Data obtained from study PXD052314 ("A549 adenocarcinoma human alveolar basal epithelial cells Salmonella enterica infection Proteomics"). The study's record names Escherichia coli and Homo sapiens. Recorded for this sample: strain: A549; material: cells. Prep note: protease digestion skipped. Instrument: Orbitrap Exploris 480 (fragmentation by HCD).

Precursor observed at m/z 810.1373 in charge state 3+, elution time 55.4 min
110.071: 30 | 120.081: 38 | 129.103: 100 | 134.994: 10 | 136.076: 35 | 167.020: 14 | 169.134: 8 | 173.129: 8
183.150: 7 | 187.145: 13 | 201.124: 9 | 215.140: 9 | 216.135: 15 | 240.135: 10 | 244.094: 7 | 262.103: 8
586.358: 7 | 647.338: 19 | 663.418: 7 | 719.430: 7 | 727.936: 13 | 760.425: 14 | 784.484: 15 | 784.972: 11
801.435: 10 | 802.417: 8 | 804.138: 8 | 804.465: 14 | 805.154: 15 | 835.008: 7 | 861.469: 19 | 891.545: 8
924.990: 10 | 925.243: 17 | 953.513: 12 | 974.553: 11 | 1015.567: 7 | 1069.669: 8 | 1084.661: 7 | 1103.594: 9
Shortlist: {"SKKELKELIQKELTIGSKLQD": 0.90}
Formula: C107H190N28O35
Calculated monoisotopic mass: 2427.3948 Da
Backbone bonds with an ion: 9 of 20
Source protein: Protein S100-A6 (S100A6, P06703)
Position in protein: 30-50
Stretches of unproven order: S1-K2, K3-L5, K6-I9, Q10-K11, G16-L19, Q20-D21
Peak labels:
  216.135 b2
  244.094 y2-18
  262.103 y2
  586.358 b5
  647.338 y6
  663.418 b11^2+
  719.430 b12-17^2+
  727.936 b12^2+
  760.425 y7
  784.484 b13^2+
  804.138 prec-18^3+
  804.465 prec-17^3+
  835.008 b14^2+
  861.469 y8
  891.545 b15^2+
  974.553 y9
  1069.669 b9
  1103.594 y10